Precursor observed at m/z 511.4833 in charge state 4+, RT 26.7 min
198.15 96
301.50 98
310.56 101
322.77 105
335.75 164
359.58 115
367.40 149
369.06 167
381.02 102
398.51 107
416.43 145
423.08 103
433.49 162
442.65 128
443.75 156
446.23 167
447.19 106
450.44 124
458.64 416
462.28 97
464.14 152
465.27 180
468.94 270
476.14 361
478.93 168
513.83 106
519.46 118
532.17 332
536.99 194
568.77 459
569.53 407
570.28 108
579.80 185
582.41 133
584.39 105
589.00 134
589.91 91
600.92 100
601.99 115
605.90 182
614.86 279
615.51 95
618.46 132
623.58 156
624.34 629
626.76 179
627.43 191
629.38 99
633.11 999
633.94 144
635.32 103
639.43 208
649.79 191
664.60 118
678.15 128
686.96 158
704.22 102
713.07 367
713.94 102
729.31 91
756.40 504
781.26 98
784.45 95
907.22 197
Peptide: [Carbamidomethyl]-HSSYSC[Carbamidomethyl]QVTHEGHTVEK
Conf.: 0.45
Competing matches: H[Carbamidomethyl]SSYSC[Carbamidomethyl]QVTHEGHTVEK, 0.25; anything else, 0.30
Peak assignments (top candidate): 369.06 b3; 458.64 b11 3+; 468.94 y8 2+; 476.14 y4; 519.46 y9 2+; 532.17 b4; 568.77 y10 2+; 633.11 y11 2+ or b16 3+; 713.07 y12 2+; 756.40 y13 2+; 781.26 y7-H2O; 784.45 b13 2+; 907.22 b7

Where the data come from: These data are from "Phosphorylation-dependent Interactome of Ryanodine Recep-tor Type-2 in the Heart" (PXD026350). Biological source: Mus musculus. Proteins were digested with trypsin. Instrument and fragmentation method: LTQ Orbitrap Discovery, CID. The fragment scans are low resolution (about ±0.5 m/z).